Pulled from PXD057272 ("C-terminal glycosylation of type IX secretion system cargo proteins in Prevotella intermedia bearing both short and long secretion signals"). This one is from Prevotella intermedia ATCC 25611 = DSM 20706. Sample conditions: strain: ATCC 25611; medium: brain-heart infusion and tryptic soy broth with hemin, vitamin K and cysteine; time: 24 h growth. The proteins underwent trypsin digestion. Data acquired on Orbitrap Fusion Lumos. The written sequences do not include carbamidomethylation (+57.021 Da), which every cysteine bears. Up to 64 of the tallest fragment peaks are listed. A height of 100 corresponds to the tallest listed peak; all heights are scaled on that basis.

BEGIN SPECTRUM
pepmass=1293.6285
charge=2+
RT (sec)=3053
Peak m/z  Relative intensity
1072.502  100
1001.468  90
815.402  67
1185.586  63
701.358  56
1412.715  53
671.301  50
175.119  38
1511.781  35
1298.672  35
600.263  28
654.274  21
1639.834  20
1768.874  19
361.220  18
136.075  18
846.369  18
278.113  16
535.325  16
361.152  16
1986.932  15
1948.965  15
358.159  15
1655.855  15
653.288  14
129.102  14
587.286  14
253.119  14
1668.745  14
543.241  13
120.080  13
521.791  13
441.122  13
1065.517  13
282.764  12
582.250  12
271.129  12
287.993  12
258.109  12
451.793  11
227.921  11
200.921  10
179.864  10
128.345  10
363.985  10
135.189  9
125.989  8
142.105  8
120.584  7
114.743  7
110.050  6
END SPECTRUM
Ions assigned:
175.119: y1
361.220: y3
701.358: y6
815.402: y7
1001.468: y9
1072.502: y10
1185.586: y11
1298.672: y12
1412.715: y13
1511.781: y14
1639.834: y15
1768.874: y16
271.129: b2
543.241: b5
600.263: b6
671.301: b7
253.119: b2-H2O
582.250: b6-H2O
653.288: b7-H2O
654.274: b7-NH3
258.109: internal EQ
120.080: Imm-F
Possible peptides: {"[+42.0106]-VETNGGAFEQVNLLAGENPNESVR": "80%"}